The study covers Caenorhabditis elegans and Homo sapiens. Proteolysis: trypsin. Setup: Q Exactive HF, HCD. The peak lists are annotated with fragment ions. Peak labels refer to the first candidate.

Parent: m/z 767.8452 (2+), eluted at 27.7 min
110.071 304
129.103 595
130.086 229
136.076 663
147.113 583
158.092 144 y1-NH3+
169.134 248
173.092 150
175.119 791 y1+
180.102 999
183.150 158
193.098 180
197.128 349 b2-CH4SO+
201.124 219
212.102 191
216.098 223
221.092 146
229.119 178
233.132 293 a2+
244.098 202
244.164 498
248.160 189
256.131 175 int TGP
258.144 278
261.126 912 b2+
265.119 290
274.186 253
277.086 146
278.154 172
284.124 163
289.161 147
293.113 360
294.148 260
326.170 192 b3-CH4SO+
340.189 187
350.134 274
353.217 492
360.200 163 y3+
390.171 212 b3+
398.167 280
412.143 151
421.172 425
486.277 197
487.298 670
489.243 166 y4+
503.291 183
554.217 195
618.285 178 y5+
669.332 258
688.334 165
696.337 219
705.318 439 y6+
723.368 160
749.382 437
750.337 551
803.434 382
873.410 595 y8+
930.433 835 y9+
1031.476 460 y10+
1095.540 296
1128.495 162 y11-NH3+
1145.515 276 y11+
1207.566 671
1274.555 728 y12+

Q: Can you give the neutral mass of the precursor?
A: 1533.676 Da = 2 × (m/z − 1.00728).

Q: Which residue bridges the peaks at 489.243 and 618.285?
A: The gap comes to 129.042. The residue that fits is glutamate (E), residue mass 129.043.

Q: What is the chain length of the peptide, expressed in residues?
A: 14 residues.

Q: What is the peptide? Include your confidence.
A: LM(ox)ENTGPASEEGQR [0.99]

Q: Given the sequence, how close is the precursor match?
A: The calculated m/z equals 767.8437; accordingly, the error equals +1.9 ppm.